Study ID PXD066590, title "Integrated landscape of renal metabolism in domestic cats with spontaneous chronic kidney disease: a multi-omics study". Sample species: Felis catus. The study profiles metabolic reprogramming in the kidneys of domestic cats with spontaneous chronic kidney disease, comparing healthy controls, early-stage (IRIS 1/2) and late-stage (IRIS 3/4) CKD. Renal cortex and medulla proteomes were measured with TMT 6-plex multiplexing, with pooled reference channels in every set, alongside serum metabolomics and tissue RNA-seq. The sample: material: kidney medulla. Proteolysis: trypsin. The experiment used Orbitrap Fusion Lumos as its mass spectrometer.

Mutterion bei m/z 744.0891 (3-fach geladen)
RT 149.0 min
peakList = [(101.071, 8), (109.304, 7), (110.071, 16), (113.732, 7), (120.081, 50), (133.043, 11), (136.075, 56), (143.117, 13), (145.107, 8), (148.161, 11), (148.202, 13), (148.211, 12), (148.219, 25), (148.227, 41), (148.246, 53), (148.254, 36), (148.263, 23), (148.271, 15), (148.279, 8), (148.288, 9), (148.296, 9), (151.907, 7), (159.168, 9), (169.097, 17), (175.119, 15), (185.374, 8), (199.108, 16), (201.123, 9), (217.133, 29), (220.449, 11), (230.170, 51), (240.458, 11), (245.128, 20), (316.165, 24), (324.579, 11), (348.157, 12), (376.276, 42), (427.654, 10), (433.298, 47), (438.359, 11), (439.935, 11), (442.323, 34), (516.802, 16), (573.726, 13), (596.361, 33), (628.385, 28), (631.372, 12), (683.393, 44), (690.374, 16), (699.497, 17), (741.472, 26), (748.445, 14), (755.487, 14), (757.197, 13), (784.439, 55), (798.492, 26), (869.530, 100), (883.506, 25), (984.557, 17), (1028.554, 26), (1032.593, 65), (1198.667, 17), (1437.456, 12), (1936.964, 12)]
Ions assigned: b6 (869.530), b7 (1032.593), Y immonium (136.075), y5 (784.439), whole tag (230.170), F immonium (120.081), y2 (433.298), y4 (683.393), y1 (376.276), b2 (442.323), y3 (596.361), internal PF-CO (217.133), b4 (628.385), b5 (741.472), y6 (883.506), internal PFA (316.165), internal PF (245.128), y9 (1198.667), internal VT (201.123), Q immonium (101.071)
Assignment: [+229.1629]-VLEGLQYPFAVTSYGK[+229.1629]
Assignment confidence: very strong
Mods: a TMT 6/10/11-plex tag on the N-terminus and a TMT 6/10/11-plex tag on K16 | Calculated mass: 2229.2451 Da | Intensity explained: 53% | Cleavages seen: 11 of 15 | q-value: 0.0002 | Source protein: Nidogen 1 (NID1, A0ABI7YTU5) | Location: 1143-1158 | Organism: Felis catus | Precursor neutral mass: 2229.245 Da